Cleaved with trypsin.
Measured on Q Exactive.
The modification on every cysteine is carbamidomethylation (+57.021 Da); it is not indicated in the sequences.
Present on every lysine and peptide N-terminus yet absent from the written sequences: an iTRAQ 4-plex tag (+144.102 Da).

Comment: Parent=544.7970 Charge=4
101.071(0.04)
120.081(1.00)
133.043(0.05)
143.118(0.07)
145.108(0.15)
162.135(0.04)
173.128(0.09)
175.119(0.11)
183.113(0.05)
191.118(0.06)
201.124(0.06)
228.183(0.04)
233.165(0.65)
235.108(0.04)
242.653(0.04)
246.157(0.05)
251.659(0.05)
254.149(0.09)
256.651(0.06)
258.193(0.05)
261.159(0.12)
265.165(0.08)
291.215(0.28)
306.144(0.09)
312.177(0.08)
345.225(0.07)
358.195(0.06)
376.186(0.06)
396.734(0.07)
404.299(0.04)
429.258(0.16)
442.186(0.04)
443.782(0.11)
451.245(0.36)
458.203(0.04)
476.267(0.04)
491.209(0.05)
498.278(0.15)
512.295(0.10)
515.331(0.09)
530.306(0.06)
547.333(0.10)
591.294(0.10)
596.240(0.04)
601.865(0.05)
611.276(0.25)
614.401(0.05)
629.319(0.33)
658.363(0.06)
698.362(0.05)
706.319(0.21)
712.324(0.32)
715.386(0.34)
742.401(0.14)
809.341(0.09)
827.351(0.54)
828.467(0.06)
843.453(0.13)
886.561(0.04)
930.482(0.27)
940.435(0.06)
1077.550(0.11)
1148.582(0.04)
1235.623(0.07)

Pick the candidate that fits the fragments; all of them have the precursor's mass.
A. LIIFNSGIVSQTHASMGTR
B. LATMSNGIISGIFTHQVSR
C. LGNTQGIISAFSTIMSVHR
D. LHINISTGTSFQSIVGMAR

C; LGNTQGIISAFSTIMSVHR. The b and y ion matches total 2 for A, 2 for B, 16 for C and 4 for D.

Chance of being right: 99%
Interpreted peaks: 101.071 immonium Q; 120.081 immonium F; 145.108 intact tag; 175.119 y1; 258.193 b1; 306.144 internal SAF; 312.177 y2; 429.258 b3; 498.278 y4; 512.295 b4-H2O; 530.306 b4; 629.319 y5; 658.363 b5; 698.362 b6-NH3; 715.386 b6; 742.401 y6; 828.467 b7; 843.453 y7; 930.482 y8; 1077.550 y9; 1148.582 y10; 1235.623 y11